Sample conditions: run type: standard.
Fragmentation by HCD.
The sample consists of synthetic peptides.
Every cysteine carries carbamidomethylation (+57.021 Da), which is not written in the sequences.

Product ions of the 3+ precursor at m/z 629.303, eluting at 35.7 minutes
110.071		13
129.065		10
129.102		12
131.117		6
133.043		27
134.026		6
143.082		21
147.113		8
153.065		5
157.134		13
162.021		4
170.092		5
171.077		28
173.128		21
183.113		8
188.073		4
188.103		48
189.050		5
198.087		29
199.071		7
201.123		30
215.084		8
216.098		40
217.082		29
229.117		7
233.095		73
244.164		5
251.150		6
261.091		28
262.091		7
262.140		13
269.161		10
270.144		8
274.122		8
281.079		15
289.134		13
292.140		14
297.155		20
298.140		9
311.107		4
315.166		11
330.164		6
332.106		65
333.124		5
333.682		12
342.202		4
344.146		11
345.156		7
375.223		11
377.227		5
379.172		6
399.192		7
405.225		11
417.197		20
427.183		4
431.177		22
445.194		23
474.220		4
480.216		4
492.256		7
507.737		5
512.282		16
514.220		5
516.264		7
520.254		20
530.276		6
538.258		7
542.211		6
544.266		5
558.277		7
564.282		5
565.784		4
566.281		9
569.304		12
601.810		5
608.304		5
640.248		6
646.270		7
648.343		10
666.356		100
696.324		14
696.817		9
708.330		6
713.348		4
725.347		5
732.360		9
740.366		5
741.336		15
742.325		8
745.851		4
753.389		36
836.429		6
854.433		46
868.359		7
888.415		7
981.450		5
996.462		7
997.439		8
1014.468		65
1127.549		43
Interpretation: NTVTDDILCTSPGHLDK - 99%
Mods: only the fixed ones; Elemental formula: C78H128N22O30S; Backbone bonds with an ion: 13 of 16
Peak assignments:
- 110.07: imm H
- 129.10: y1-H2O
- 133.04: imm C(cam)
- 147.11: y1
- 173.13: int TV-CO
- 183.11: int TV-H2O
- 188.10: a2
- 198.09: b2-H2O
- 199.07: b2-NH3
- 201.12: int TV
- 216.10: b2
- 217.08: int TD
- 229.12: int DI
- 251.15: int HL
- 262.14: y2
- 274.12: int LC
- 292.14: int PGH
- 297.16: b3-H2O
- 298.14: b3-NH3
- 315.17: b3
- 333.68: y6^2
- 342.20: int DIL
- 344.15: int DDI
- 375.22: y3
- 379.17: int SPGH
- 399.19: b4-NH3
- 405.23: int PGHL
- 417.20: int TVTD
- 431.18: int VTDD
- 445.19: int TDDI
- 507.74: y9^2
- 512.28: y4
- 520.25: int PGHLD
- 564.28: y10^2
- 569.30: y5
- 646.27: b6
- 648.34: y6-H2O
- 666.36: y6
- 741.34: b7-H2O
- 742.33: b7-NH3
- 753.39: y7
- 836.43: y8-H2O
- 854.43: y8
- 996.46: y9-H2O
- 997.44: y9-NH3
- 1014.47: y9
- 1127.55: y10